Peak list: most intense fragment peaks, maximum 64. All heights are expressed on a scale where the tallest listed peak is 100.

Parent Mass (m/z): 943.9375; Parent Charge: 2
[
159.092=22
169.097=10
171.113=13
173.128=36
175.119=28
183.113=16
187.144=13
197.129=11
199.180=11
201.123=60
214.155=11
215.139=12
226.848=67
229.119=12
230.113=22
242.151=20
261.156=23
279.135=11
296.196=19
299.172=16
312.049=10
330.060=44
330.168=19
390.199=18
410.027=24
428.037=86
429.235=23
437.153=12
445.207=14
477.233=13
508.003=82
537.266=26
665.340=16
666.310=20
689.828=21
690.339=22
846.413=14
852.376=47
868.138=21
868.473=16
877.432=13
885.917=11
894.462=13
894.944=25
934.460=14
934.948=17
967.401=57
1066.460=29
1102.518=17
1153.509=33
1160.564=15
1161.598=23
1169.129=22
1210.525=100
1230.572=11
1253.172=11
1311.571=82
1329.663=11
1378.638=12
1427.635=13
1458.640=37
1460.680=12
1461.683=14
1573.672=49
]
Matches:
1. VTIDFTGSVDGEEFEGGK [very high, 99%]
Calculated monoisotopic mass: 1885.8582 Da | Precursor error: +1.2 ppm | Matched intensity: 47% | Backbone bonds with an ion: 13 of 17 | From protein: Trigger factor (tig, P0A851) | Organism: Escherichia coli
Annotation:
m/z 261.156: y3
m/z 390.199: y4
m/z 537.266: y5
m/z 666.310: y6
m/z 852.376: y8
m/z 967.401: y9
m/z 1066.460: y10
m/z 1153.509: y11
m/z 1210.525: y12
m/z 1311.571: y13
m/z 1458.640: y14
m/z 1573.672: y15
m/z 201.123: b2
m/z 429.235: b4
m/z 183.113: b2-H2O
m/z 296.196: b3-H2O
m/z 173.128: a2
m/z 187.144: int. TI-CO
m/z 197.129: int. TI-H2O
m/z 215.139: int. TI
m/z 229.119: int. ID
m/z 330.168: int. TID
m/z 477.233: int. TIDF

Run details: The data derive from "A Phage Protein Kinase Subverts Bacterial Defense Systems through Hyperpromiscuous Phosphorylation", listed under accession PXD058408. Species sampled: Escherichia coli. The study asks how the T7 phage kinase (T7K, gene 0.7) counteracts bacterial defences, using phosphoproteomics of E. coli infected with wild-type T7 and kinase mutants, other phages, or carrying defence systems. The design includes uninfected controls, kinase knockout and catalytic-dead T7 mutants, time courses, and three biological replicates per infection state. Experimental condition: material: cells. Peptides were produced with trypsin as the protease. Fragmentation = HCD.